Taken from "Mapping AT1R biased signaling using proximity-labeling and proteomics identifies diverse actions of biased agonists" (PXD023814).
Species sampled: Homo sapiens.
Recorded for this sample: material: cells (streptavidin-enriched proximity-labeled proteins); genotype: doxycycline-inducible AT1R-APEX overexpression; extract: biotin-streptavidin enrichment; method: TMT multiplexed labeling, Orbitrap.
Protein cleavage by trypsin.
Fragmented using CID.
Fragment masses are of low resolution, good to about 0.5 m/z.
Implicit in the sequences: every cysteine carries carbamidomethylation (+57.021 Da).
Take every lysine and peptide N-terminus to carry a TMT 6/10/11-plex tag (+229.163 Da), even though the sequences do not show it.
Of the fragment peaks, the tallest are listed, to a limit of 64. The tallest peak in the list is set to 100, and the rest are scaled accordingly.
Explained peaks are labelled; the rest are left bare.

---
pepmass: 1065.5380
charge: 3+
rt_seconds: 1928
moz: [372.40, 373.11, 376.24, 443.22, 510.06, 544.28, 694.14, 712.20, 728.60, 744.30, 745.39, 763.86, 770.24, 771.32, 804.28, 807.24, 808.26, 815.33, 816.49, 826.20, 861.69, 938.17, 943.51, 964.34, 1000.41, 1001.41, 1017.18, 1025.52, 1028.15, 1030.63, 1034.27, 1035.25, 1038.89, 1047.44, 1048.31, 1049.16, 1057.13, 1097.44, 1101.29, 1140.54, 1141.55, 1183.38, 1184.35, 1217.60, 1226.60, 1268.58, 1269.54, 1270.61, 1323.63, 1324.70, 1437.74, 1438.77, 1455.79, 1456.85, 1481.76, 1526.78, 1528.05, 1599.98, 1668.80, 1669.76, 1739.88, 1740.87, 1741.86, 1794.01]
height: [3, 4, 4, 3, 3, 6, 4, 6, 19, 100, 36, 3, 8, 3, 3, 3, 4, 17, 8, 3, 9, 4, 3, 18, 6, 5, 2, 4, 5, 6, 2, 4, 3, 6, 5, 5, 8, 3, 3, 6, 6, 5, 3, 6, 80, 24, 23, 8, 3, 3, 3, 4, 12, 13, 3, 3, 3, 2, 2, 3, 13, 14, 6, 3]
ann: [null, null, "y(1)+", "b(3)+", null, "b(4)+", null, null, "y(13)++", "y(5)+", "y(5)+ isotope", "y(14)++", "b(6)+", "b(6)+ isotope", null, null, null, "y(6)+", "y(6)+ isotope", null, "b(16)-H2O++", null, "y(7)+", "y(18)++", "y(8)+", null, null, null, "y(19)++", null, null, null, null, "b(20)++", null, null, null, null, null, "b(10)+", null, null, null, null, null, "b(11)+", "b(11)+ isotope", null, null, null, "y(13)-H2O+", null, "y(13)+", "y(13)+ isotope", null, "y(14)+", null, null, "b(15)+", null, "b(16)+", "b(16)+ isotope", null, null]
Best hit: AAATPEPAMAQPDSTAPEGATGQAPPSSK [secure, 99%]
Elemental formula: C130[13C]8H222N34[15N]2O48S; Monoisotopic mass: 3193.5967 Da; Mass error: -1.4 ppm; Explained intensity: 62%; Cleavages seen: 13 of 28; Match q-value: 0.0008; Species: Homo sapiens; Measured neutral mass: 3193.592 Da; Residues whose order the peaks leave open: A1-A3, P5-E6, P7-A10, P12-T15, P17-A20, P25-S28